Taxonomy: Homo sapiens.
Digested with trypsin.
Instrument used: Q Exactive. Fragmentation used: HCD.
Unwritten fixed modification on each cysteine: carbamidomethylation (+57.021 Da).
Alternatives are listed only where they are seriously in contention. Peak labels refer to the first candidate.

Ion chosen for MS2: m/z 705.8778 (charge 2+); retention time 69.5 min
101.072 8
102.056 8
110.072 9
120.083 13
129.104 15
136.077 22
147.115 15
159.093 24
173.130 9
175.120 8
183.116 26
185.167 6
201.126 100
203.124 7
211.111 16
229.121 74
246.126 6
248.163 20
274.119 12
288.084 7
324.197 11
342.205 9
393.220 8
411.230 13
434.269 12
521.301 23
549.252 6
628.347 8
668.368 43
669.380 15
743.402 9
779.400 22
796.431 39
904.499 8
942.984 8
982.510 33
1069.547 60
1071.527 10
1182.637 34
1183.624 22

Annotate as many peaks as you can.
a2 = 201.126 | b2 = 229.121 | y9 = 1069.547 | y6 = 668.368 | y7 = 796.431 | y10 = 1182.637 | y8 = 982.510 | immonium W = 159.093 | y5 = 521.301 | y7-NH3 = 779.400 | y2 = 248.163 | b2-H2O = 211.111 | y1 = 147.115 | y1-H2O = 129.104 | b4-H2O = 411.230 | immonium F = 120.083 | y4 = 434.269 | b3-H2O = 324.197 | b3 = 342.205 | a1 = 102.056 | immonium Q = 101.072 | int(SWQF) = 549.252

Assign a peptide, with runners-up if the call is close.
EVLSWQFSSVTK - 99%

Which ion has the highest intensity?
The ion observed at m/z 201.126 is a2. It represents the first 2 residues (EV), charge 1+, minus CO.

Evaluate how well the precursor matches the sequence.
We calculate m/z 705.8668, so the error is +15.6 ppm.